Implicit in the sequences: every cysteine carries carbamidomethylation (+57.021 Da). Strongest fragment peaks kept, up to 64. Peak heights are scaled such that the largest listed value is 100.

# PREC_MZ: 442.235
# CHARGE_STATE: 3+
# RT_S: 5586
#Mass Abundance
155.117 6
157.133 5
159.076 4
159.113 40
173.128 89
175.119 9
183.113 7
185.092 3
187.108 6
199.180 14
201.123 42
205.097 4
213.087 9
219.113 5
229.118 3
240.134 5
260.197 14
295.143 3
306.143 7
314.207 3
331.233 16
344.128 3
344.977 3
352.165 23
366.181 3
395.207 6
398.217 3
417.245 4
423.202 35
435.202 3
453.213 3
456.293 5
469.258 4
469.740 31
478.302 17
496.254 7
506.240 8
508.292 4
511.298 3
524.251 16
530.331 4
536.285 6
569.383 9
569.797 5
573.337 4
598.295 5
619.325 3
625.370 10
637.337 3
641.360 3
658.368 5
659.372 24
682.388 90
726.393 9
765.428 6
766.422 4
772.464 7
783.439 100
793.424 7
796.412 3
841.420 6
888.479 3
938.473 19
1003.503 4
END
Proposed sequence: SVSLPDKEFFR (confident)
PTMs: none
Chemical formula: C61H93N15O18
Intensity explained: 17%
Species: Aquifex aeolicus
Interpreted peaks: a2 = 159.113 | y1 = 175.119 | b2 = 187.108 | y3 = 469.258 | y7^2 = 469.740 | y9^2 = 569.797 | y4 = 598.295 | y5 = 726.393 | y6 = 841.420 | y7 = 938.473 | b9 = 1003.503
Probable co-eluting peptide: VTGFFAIK (2+), giving b2 = 201.123 | y2 = 260.197 | y3 = 331.233 | y4 = 478.302 | y5 = 625.370 | y6 = 682.388 | y7 = 783.439

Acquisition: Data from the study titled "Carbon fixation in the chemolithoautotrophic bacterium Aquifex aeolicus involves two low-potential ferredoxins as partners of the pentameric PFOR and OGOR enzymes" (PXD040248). The sample derives from Aquifex aeolicus. Recorded for this sample: strain: VF5; material: cells; medium: SME mineral medium with thiosulfate under H2/CO2; time: late exponential phase; extract: total protein extract (5% SDS), S-Trap digestion. The digesting enzyme was trypsin. Acquisition details: instrument Q Exactive, fragmentation HCD.